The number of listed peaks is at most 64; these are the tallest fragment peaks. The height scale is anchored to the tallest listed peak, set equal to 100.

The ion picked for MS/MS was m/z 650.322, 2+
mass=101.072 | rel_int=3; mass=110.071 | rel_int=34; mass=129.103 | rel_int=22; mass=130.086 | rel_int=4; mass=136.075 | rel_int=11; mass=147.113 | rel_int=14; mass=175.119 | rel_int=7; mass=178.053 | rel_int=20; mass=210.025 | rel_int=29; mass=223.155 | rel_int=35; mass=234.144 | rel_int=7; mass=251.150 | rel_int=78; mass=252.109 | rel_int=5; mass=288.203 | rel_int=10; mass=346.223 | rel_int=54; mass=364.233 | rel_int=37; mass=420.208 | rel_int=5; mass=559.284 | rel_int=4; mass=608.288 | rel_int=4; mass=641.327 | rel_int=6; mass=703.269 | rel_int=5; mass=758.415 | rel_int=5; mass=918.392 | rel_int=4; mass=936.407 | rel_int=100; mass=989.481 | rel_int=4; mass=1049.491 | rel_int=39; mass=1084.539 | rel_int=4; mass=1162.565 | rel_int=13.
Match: HLIPC[Carbamidomethyl]ATSGESK
Conf.: very strong
Mods: carbamidomethylation on C5
Calculated mass: 1298.6289 Da
Cleavages seen: 7 of 11
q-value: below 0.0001
Residues whose order the peaks leave open: P4-A6, T7-S8, G9-E10
Annotated peaks: y1 147.11, y2 234.14, y4 420.21, y6 608.29, y9 936.41, y10 1049.49, y11 1162.57, b2 251.15, b3 364.23, y1-H2O 129.10, y1-NH3 130.09, y9-H2O 918.39, b3-H2O 346.22, a2 223.16, imm. H 110.07

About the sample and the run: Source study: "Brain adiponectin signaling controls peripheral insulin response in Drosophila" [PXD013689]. The sample under study is from Drosophila melanogaster. The sample: material: whole larvae lysate; extract: anti-Myc immunoprecipitation. The sample was digested using trypsin. These spectra were measured on Q Exactive.